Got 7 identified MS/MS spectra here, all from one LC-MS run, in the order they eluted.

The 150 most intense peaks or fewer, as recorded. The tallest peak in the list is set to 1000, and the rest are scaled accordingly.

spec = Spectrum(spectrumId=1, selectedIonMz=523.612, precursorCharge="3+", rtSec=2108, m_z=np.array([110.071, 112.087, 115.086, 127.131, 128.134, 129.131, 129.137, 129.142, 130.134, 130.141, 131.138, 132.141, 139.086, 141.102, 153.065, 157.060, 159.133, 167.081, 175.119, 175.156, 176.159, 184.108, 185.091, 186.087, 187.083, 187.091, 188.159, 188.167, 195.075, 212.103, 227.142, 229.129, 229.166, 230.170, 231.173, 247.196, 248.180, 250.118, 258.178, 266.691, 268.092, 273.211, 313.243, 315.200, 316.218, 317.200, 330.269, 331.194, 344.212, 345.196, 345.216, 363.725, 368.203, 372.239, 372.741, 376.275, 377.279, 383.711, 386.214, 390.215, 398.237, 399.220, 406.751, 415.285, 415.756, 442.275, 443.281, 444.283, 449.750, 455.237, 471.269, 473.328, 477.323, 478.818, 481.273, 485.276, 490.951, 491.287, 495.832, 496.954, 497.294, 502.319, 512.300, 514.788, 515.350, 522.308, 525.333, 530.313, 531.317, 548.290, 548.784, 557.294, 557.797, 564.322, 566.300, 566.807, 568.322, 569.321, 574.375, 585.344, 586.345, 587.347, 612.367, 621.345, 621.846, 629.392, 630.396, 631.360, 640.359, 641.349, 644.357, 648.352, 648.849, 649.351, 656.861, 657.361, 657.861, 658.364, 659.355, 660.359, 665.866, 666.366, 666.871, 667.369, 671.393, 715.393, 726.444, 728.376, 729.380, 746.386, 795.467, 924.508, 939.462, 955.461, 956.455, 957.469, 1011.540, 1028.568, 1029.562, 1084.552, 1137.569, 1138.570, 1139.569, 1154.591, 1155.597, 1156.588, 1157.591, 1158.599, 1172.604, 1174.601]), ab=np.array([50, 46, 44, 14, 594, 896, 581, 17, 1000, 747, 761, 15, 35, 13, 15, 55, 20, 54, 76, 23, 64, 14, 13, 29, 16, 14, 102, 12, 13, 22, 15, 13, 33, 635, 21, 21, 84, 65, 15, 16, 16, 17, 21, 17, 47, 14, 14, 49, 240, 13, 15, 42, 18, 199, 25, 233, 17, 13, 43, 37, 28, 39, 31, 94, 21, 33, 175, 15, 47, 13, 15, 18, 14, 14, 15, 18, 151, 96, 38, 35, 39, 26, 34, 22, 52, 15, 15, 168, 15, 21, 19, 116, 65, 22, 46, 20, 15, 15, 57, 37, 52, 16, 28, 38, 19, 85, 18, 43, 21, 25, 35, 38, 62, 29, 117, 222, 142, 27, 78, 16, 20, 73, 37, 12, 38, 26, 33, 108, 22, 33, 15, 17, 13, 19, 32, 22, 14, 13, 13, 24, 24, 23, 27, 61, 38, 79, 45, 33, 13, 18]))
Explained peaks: 376.275 -> y1 +K(+229.16), 266.691 -> y2^2+ +R, 372.239 -> y4^2+ +PN, 344.212 -> b1 +(+229.16)-N, 443.281 -> b2 +V, 530.313 -> b3 +S, 659.355 -> b4 +E, 515.350 -> y2-NH3, 258.178 -> y2-NH3^2+, 629.392 -> y3-NH3, 315.200 -> y3-NH3^2+, 726.444 -> y4-NH3, 363.725 -> y4-NH3^2+, 406.751 -> y5-H3PO4^2+, 471.269 -> y6-H3PO4^2+, 1028.568 -> y7-H3PO4, 514.788 -> y7-H3PO4^2+, 564.322 -> y8-H3PO4^2+, 512.300 -> b3-H2O, 641.349 -> b4-H2O, 728.376 -> b5-H3PO4, 548.290 -> b8-H3PO4^2+, 316.218 -> a1, 415.285 -> a2, 502.319 -> a3, 631.360 -> a4, 490.951 -> parent-H3PO4^3+, 368.203 -> internal-PNR, 112.087 -> immonium R-NH3, 230.170 -> whole tag, 127.131 -> reporter, 128.134 -> reporter, 129.131 -> reporter, 129.137 -> reporter, 129.142 -> reporter, 130.134 -> reporter, 130.141 -> reporter, 131.138 -> reporter, 132.141 -> reporter iso1, 231.173 -> whole tag iso1, 345.216 -> b1 iso1, 372.741 -> y4^2+ iso1, 377.279 -> y1 iso1, 444.283 -> b2 iso1, 491.287 -> parent-H3PO4^3+ iso1, 531.317 -> b3 iso1, 630.396 -> y3-NH3 iso1, 660.359 -> b4 iso1, 729.380 -> b5-H3PO4 iso1, 1029.562 -> y7-H3PO4 iso1
Call: (+229.16)-NVSES(+79.97)PNRK(+229.16)
Match probability: 0.99
Molecular formula: C57[13C]8H112N17[15N]2O23P
Order not shown by the fragments: P6-N7

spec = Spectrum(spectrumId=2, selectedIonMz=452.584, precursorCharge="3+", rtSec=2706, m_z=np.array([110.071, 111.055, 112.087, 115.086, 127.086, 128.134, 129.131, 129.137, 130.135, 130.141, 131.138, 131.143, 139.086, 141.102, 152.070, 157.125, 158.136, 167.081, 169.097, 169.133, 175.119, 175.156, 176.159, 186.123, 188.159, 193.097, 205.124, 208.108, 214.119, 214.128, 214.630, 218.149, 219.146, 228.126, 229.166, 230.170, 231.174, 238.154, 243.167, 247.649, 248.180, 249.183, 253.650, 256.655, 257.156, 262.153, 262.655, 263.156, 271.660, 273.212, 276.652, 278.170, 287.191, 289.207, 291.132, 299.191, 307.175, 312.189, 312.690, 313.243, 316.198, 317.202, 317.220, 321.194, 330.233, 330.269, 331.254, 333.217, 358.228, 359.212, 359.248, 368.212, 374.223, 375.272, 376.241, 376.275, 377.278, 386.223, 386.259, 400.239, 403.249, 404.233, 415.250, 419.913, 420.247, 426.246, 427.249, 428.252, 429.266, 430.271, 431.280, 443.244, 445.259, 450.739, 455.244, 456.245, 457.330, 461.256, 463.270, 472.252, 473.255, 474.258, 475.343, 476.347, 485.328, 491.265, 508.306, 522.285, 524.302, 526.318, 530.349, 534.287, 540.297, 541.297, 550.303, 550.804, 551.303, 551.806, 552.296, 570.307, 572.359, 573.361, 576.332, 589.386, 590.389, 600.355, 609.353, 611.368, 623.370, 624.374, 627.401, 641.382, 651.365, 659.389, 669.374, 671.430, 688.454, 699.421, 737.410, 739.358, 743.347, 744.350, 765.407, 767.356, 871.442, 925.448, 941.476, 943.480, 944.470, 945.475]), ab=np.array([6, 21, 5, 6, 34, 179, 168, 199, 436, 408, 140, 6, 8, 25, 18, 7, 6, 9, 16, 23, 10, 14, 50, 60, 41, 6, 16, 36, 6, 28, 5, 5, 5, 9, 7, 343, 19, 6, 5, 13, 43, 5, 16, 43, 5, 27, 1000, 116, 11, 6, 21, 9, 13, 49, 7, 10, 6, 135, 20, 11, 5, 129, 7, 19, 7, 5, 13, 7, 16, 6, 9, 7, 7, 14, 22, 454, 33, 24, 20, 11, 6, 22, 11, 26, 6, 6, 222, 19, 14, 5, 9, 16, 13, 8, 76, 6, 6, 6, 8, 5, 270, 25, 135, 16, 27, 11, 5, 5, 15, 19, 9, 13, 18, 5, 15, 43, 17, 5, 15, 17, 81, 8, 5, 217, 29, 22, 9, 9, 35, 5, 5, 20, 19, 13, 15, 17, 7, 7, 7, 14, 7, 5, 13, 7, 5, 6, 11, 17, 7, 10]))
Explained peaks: 376.275 -> y1 +K(+229.16), 475.343 -> y2 +V, 589.386 -> y3 +N, 688.454 -> y4 +V, 317.202 -> b1 +(+229.16)-S, 404.233 -> b2 +S, 767.356 -> b5 +S(+79.97)PV, 359.248 -> y1-NH3, 457.330 -> y2-H2O, 572.359 -> y3-NH3, 671.430 -> y4-NH3, 386.223 -> b2-H2O, 473.255 -> b3-H3PO4, 570.307 -> b4-H3PO4, 669.374 -> b5-H3PO4, 289.207 -> a1, 376.241 -> a2, 739.358 -> a5, 230.170 -> whole tag, 128.134 -> reporter, 129.131 -> reporter, 129.137 -> reporter, 130.135 -> reporter, 130.141 -> reporter, 131.138 -> reporter, 131.143 -> reporter, 231.174 -> whole tag iso1, 377.278 -> y1 iso1, 474.258 -> b3-H3PO4 iso1, 476.347 -> y2 iso1, 573.361 -> y3-NH3 iso1, 590.389 -> y3 iso1
Call: (+229.16)-SSS(+79.97)PVNVK(+229.16)
Match probability: 0.98
Molecular formula: C50[13C]8H101N12[15N]2O20P
Order not shown by the fragments: S3-P4

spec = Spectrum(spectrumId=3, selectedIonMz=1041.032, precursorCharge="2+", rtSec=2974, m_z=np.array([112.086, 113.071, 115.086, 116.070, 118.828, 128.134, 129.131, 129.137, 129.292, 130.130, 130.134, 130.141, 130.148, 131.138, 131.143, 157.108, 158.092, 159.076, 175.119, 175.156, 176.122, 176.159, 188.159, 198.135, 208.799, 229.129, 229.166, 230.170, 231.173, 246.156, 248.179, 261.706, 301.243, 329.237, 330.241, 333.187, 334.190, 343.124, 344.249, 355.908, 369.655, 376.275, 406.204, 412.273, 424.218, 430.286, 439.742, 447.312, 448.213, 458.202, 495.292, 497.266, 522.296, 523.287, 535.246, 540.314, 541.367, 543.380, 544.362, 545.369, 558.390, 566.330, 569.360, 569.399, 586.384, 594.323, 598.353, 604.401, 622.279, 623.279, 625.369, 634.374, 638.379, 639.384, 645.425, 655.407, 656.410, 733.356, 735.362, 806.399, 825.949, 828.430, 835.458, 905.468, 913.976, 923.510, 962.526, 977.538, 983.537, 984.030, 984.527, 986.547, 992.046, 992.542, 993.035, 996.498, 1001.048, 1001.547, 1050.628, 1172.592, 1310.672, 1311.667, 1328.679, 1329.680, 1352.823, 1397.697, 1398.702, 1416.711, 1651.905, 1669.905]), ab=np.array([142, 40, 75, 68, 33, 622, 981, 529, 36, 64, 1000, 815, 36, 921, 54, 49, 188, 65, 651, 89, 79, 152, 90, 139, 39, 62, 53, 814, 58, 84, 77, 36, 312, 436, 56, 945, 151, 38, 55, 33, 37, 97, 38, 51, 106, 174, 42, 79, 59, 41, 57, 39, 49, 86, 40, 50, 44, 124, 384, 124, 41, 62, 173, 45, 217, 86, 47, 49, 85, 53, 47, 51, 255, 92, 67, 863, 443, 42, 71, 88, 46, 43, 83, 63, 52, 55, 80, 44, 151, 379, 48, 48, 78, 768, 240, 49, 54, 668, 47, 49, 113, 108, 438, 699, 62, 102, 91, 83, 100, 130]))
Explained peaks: 175.119 -> y1 +R, 246.156 -> y2 +A, 333.187 -> y3 +S, 448.213 -> y4 +D, 535.246 -> y5 +S, 622.279 -> y6 +S, 735.362 -> y7 +I, 806.399 -> y8 +A, 905.468 -> y9 +V, 1328.679 -> y13, 329.237 -> b1 +(+229.16)-V, 430.286 -> b2 +T, 586.384 -> b3 +R, 157.108 -> y1-H2O, 158.092 -> y1-NH3, 229.129 -> y2-NH3, 1310.672 -> y13-H2O, 1397.697 -> y14-H3PO4, 412.273 -> b2-H2O, 569.360 -> b3-NH3, 655.407 -> b4-H3PO4, 1329.680 -> b10-NH3, 825.949 -> b14-H3PO4^2+, 301.243 -> a1, 558.390 -> a3, 992.046 -> parent-H3PO4^2+, 159.076 -> internal-SA, 424.218 -> internal-PPTQ, 523.287 -> internal-PPTQV, 594.323 -> internal-PPTQVA, 112.086 -> immonium R-NH3, 230.170 -> whole tag, 128.134 -> reporter, 129.131 -> reporter, 129.137 -> reporter, 130.130 -> reporter, 130.134 -> reporter, 130.141 -> reporter, 130.148 -> reporter, 131.138 -> reporter, 131.143 -> reporter, 176.122 -> y1 iso1, 231.173 -> whole tag iso1, 330.241 -> b1 iso1, 334.190 -> y3 iso1, 623.279 -> y6 iso1, 656.410 -> b4-H3PO4 iso1, 1311.667 -> y13-H2O iso1, 1398.702 -> y14-H3PO4 iso1
Call: (+229.16)-VTRS(+79.97)PPTQVAISSDSAR
Match probability: 0.98
Molecular formula: C81[13C]4H147N25[15N]O32P
Order not shown by the fragments: P5-Q8

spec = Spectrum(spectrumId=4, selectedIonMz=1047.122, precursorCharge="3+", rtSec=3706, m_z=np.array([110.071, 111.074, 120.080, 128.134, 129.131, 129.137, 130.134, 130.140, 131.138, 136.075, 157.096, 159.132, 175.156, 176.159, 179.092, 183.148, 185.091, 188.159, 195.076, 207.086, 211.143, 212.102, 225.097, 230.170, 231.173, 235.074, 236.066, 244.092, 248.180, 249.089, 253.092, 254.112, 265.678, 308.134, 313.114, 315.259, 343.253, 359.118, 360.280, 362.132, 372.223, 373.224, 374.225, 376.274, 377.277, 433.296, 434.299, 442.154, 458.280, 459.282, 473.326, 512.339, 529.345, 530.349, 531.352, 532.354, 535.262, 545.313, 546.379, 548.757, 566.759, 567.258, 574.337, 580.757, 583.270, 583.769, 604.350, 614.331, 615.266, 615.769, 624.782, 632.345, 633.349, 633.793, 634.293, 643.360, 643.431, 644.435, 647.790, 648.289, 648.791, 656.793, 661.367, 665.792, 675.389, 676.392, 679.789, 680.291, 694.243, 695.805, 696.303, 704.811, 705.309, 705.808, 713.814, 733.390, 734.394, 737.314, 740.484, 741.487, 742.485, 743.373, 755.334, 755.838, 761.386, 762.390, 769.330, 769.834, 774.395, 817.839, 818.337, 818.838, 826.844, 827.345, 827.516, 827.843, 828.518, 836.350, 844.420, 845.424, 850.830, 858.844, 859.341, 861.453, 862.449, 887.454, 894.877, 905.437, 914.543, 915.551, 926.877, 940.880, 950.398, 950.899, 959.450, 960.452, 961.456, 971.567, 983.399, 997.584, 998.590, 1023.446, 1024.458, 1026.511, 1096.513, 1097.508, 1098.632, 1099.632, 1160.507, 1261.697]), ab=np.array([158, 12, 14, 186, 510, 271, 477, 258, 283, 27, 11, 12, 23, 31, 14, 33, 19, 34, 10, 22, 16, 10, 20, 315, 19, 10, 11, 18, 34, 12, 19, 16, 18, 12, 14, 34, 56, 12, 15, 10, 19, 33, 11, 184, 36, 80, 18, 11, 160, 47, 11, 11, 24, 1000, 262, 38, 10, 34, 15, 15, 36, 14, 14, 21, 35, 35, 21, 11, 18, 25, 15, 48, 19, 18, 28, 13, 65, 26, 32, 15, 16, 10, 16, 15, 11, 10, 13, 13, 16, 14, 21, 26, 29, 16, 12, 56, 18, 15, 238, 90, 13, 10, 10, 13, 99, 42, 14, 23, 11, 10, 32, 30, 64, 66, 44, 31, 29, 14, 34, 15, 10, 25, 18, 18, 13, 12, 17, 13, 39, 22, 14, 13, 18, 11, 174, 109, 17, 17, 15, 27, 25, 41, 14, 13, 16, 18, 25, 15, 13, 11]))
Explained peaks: 376.274 -> y1 +K(+229.16), 433.296 -> y2 +G, 530.349 -> y3 +P, 265.678 -> y3^2+, 643.431 -> y4 +L, 740.484 -> y5 +P, 827.516 -> y6 +S, 914.543 -> y7 +S, 343.253 -> b1 +(+229.16)-L, 458.280 -> b2 +D, 545.313 -> b3 +S, 632.345 -> b4 +S, 761.386 -> b5 +E, 1023.446 -> b7 +M(+15.99)D, 1160.507 -> b8 +H, 580.757 -> b8^2+, 512.339 -> y3-H2O, 997.584 -> y8-CH4SO, 1098.632 -> y9-CH4SO, 1261.697 -> y10-CH4SO, 614.331 -> b4-H2O, 743.373 -> b5-H2O, 844.420 -> b6-CH4SO, 959.450 -> b7-CH4SO, 1096.513 -> b8-CH4SO, 615.266 -> b9-H3PO4^2+, 679.789 -> b10-H3PO4^2+, 858.844 -> b13-H3PO4^2+, 315.259 -> a1, 604.350 -> a4, 733.390 -> a5, 157.096 -> internal-SP-CO, 183.148 -> internal-PL-CO, 185.091 -> internal-SP, 211.143 -> internal-PL, 225.097 -> internal-DH-CO, 235.074 -> internal-M(+15.99)S, 244.092 -> internal-EN, 249.089 -> internal-TM(+15.99), 253.092 -> internal-DH, 359.118 -> internal-NED, 110.071 -> immonium H, 136.075 -> immonium Y, 230.170 -> whole tag, 128.134 -> reporter, 129.131 -> reporter, 129.137 -> reporter, 130.134 -> reporter, 130.140 -> reporter, 131.138 -> reporter, 111.074 -> immonium H iso1, 231.173 -> whole tag iso1, 377.277 -> y1 iso1, 434.299 -> y2 iso1, 459.282 -> b2 iso1, 531.352 -> y3 iso1, 532.354 -> y3 iso2, 615.769 -> b9-H3PO4^2+ iso1, 633.349 -> b4 iso1, 644.435 -> y4 iso1, 680.291 -> b10-H3PO4^2+ iso1, 734.394 -> a5 iso1, 741.487 -> y5 iso1, 742.485 -> y5 iso2, 762.390 -> b5 iso1, 828.518 -> y6 iso1, 845.424 -> b6-CH4SO iso1, 859.341 -> b13-H3PO4^2+ iso1, 915.551 -> y7 iso1, 960.452 -> b7-CH4SO iso1, 961.456 -> b7-CH4SO iso2, 998.590 -> y8-CH4SO iso1, 1024.458 -> b7 iso1, 1097.508 -> b8-CH4SO iso1, 1099.632 -> y9-CH4SO iso1
Call: (+229.16)-LDSSEM(+15.99)DHS(+79.97)ENEDYTM(+15.99)SSPLPGK(+229.16)
Match probability: 0.98
Molecular formula: C121[13C]8H202N29[15N]2O53PS2
Order not shown by the fragments: M6-D7, S9-M16

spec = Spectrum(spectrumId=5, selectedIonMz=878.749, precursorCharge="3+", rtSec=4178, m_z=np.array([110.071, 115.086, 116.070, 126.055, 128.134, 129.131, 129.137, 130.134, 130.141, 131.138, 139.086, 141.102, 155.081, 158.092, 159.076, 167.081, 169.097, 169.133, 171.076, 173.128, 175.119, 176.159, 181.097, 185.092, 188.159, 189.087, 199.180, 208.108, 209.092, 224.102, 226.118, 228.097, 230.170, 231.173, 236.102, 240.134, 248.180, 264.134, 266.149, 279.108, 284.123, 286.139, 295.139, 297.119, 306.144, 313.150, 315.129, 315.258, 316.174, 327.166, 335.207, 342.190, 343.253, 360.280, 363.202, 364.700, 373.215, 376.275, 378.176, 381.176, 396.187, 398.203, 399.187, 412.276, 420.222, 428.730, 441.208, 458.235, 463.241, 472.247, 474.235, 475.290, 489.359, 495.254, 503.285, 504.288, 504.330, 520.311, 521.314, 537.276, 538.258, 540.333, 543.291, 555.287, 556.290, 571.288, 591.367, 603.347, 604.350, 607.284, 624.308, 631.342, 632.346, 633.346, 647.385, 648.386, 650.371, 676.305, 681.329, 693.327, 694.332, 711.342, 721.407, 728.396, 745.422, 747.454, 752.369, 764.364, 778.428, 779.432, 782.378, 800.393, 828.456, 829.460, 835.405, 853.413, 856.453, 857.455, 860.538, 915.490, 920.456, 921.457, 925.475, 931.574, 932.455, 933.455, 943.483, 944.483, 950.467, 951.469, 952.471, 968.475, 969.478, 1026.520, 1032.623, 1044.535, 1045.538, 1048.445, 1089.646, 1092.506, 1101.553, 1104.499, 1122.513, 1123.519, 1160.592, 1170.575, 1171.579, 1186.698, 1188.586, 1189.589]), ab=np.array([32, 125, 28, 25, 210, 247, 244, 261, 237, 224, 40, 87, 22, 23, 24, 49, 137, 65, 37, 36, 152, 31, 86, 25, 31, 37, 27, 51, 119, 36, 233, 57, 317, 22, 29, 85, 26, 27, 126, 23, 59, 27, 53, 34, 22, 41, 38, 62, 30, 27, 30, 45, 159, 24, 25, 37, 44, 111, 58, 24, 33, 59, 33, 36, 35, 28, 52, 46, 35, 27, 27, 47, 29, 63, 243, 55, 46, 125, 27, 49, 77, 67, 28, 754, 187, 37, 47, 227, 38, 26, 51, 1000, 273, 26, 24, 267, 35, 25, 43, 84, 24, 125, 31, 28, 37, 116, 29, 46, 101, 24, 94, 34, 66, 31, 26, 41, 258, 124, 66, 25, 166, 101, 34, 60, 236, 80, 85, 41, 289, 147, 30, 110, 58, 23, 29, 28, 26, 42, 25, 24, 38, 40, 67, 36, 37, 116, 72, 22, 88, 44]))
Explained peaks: 175.119 -> y1 +R, 181.097 -> y3^2+ +GE, 458.235 -> y4 +P, 555.287 -> y5 +P, 1048.445 -> y10, 343.253 -> b1 +(+229.16)-L, 503.285 -> b2 +C(+57.02), 631.342 -> b3 +Q, 728.396 -> b4 +P, 856.453 -> b5 +Q, 943.483 -> b6 +S, 1044.535 -> b7 +T, 1101.553 -> b8 +G, 1188.586 -> b9 +S, 158.092 -> y1-NH3, 441.208 -> y4-NH3, 537.276 -> y5-H2O, 538.258 -> y5-NH3, 624.308 -> y6-H3PO4, 711.342 -> y7-H3PO4, 782.378 -> y8-H3PO4, 853.413 -> y9-H3PO4, 950.467 -> y10-H3PO4, 1122.513 -> y12-H3PO4, 925.475 -> b6-H2O, 1026.520 -> b7-H2O, 1170.575 -> b9-H2O, 315.258 -> a1, 475.290 -> a2, 603.347 -> a3, 828.456 -> a5, 915.490 -> a6, 1160.592 -> a9, 141.102 -> internal-PA-CO, 155.081 -> internal-PG, 159.076 -> internal-TG, 169.097 -> internal-PA, 171.076 -> internal-ST-H2O, 189.087 -> internal-ST, 226.118 -> internal-QP, 240.134 -> internal-PAA, 284.123 -> internal-DPA, 286.139 -> internal-LGD, 295.139 -> internal-PQS-H2O, 313.150 -> internal-PQS, 327.166 -> internal-PAAS, 381.176 -> internal-PPGE, 230.170 -> whole tag, 128.134 -> reporter, 129.131 -> reporter, 129.137 -> reporter, 130.134 -> reporter, 130.141 -> reporter, 131.138 -> reporter, 231.173 -> whole tag iso1, 504.288 -> b2 iso1, 556.290 -> y5 iso1, 604.350 -> a3 iso1, 632.346 -> b3 iso1, 633.346 -> b3 iso2, 829.460 -> a5 iso1, 857.455 -> b5 iso1, 944.483 -> b6 iso1, 951.469 -> y10-H3PO4 iso1, 952.471 -> y10-H3PO4 iso2, 1045.538 -> b7 iso1, 1123.519 -> y12-H3PO4 iso1, 1171.579 -> b9-H2O iso1, 1189.589 -> b9 iso1
Call: (+229.16)-LC(+57.02)QPQSTGSLLGDPAASS(+79.97)PPGER
Match probability: 0.98
Molecular formula: C104[13C]4H178N30[15N]O41PS
Order not shown by the fragments: L10-D13, P14-S18, G21-E22

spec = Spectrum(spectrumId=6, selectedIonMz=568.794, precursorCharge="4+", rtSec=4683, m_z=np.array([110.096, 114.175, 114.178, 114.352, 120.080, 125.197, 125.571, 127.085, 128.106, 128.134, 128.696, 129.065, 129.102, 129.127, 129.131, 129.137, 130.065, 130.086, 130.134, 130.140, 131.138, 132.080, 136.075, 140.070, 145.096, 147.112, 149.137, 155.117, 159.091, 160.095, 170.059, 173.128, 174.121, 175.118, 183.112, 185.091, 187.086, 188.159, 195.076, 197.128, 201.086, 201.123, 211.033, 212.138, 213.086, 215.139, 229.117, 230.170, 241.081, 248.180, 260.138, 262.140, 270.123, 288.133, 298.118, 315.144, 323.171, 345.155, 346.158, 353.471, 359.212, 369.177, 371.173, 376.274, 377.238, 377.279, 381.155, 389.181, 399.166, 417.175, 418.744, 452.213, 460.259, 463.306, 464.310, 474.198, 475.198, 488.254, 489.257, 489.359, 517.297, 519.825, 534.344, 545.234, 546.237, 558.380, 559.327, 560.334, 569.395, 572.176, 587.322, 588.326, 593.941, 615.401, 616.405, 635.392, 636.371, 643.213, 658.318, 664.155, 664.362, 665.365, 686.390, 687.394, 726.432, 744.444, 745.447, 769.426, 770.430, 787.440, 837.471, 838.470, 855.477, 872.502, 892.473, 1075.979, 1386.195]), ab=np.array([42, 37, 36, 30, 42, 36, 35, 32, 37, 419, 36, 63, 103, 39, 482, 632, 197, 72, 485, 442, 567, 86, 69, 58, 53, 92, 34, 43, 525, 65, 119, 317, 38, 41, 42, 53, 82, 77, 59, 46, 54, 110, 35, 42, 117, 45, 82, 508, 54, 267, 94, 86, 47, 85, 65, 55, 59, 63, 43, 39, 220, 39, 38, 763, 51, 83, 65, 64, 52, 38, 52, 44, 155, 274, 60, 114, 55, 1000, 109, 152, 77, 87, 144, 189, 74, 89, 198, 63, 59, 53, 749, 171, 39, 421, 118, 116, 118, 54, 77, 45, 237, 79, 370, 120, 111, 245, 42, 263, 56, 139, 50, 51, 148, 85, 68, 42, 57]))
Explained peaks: 376.274 -> y1 +K(+229.16), 489.359 -> y2 +L, 359.212 -> b1 +(+229.16)-E, 488.254 -> b2 +E, 587.322 -> b3 +V, 686.390 -> b4 +V, 787.440 -> b5 +T, 558.380 -> y3-H3PO4, 615.401 -> y4-H3PO4, 744.444 -> y5-H3PO4, 872.502 -> y6-H3PO4, 769.426 -> b5-H2O, 460.259 -> a2, 559.327 -> a3, 173.128 -> internal-VT-CO, 183.112 -> internal-VT-H2O, 201.123 -> internal-VT, 229.117 -> internal-EV, 260.138 -> internal-TW-CO, 270.123 -> internal-TW-H2O, 288.133 -> internal-TW, 315.144 -> internal-WQ, 399.166 -> internal-ETW-H2O, 417.175 -> internal-ETW, 545.234 -> internal-ETWQ, 159.091 -> immonium W, 230.170 -> whole tag, 128.134 -> reporter, 129.127 -> reporter, 129.131 -> reporter, 129.137 -> reporter, 130.134 -> reporter, 130.140 -> reporter, 131.138 -> reporter, 160.095 -> immonium W iso1, 377.279 -> y1 iso1, 489.257 -> b2 iso1, 546.237 -> internal-ETWQ iso1, 560.334 -> a3 iso1, 588.326 -> b3 iso1, 616.405 -> y4-H3PO4 iso1, 687.394 -> b4 iso1, 745.447 -> y5-H3PO4 iso1, 770.430 -> b5-H2O iso1
Call: (+229.16)-EEVVTVETWQEGS(+79.97)LK(+229.16)
Match probability: 0.99
Molecular formula: C92[13C]8H161N20[15N]2O35P
Order not shown by the fragments: V6-S13

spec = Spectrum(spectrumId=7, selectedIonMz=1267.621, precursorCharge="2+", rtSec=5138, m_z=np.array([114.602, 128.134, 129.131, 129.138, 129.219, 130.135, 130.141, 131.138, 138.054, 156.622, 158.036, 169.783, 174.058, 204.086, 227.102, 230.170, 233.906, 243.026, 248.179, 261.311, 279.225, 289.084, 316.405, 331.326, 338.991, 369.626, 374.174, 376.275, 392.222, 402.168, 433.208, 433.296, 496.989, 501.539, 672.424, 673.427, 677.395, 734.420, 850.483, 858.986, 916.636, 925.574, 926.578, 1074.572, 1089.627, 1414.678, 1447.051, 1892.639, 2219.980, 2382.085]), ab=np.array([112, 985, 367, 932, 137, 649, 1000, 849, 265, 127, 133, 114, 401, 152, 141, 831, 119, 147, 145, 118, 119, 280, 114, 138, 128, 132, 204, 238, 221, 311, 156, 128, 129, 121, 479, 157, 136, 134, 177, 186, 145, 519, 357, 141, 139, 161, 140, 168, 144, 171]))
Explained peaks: 376.275 -> y1 +K(+229.16), 433.296 -> y2 +G, 672.424 -> y5 +PAA, 925.574 -> y7 +PR, 174.058 -> b1 +(+42.01)-M, 289.084 -> b2 +D, 402.168 -> b3 +L, 1074.572 -> y8-H2O, 374.174 -> a3, 433.208 -> internal-DLFG, 230.170 -> whole tag, 128.134 -> reporter, 129.131 -> reporter, 129.138 -> reporter, 130.135 -> reporter, 130.141 -> reporter, 131.138 -> reporter, 673.427 -> y5 iso1, 926.578 -> y7 iso1
Call: (+42.01)-MDLFGDLPEPERS(+79.97)PRPAAGK(+229.16)
Match probability: 0.90
Molecular formula: C105[13C]4H174N28[15N]O36PS
Order not shown by the fragments: F4-S13, P14-R15, P16-A18

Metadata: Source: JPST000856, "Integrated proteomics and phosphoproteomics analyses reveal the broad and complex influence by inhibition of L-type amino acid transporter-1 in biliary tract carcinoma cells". Sample origin: Homo sapiens. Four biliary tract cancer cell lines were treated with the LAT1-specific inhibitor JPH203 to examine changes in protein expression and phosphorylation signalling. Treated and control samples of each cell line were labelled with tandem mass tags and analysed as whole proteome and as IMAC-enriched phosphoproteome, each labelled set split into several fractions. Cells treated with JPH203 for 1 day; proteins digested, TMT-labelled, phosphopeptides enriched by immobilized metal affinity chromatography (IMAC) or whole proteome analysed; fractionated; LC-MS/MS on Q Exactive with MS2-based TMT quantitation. Sample conditions: strain: KKU-100; material: biliary tract cancer cells; extract: IMAC phosphopeptide enrichment. Peptides were generated by digestion with trypsin. Acquisition instrument: Q Exactive.